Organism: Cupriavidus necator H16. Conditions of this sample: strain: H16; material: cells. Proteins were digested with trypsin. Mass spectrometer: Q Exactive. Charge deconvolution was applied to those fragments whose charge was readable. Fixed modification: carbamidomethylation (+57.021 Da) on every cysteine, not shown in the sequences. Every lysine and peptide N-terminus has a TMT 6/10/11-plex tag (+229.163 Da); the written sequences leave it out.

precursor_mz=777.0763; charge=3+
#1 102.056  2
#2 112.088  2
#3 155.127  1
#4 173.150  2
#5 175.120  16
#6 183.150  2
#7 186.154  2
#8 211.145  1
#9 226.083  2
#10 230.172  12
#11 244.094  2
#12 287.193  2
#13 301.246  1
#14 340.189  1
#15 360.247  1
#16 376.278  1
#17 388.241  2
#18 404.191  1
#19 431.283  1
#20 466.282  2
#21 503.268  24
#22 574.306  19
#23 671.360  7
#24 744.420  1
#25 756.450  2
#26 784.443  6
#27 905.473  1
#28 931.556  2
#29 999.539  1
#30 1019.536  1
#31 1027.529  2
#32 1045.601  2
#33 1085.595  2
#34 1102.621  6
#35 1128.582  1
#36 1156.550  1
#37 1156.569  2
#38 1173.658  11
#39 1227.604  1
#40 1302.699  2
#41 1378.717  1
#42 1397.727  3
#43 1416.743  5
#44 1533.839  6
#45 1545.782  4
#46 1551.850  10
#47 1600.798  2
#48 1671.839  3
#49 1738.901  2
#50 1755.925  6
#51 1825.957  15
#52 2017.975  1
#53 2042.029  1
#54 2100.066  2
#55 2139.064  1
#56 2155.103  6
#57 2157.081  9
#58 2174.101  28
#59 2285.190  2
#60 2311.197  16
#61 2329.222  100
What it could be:
1. GTDAPIENEAGNGLKNDR | secure, 99%
Mods: only the fixed ones; Formula: C91[13C]8H163N27[15N]2O35; Calculated monoisotopic mass: 2328.2075 Da; Error: -0.2 ppm; Matched intensity: 69%; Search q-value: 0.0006; Neutral mass: 2328.207 Da
Explained peaks:
175.120,y1
404.191,y3
931.556,y6
466.282,y6^2
1045.601,y7
1102.621,y8
1173.658,y9
1302.699,y10
1416.743,y11
1545.782,y12
1755.925,y14
287.193,b1
388.241,b2
503.268,b3
574.306,b4
671.360,b5
784.443,b6
1027.529,b8
1156.569,b9
1227.604,b10
2155.103,b17
744.420,y4-17
1085.595,y8-17
1738.901,y14-17
905.473,y15-17^2
360.247,a2
756.450,a6
999.539,a8
1128.582,a9
2329.222,precursor
340.189,int PIE
102.056,imm(E)
112.088,imm(R-17)
230.172,tag ion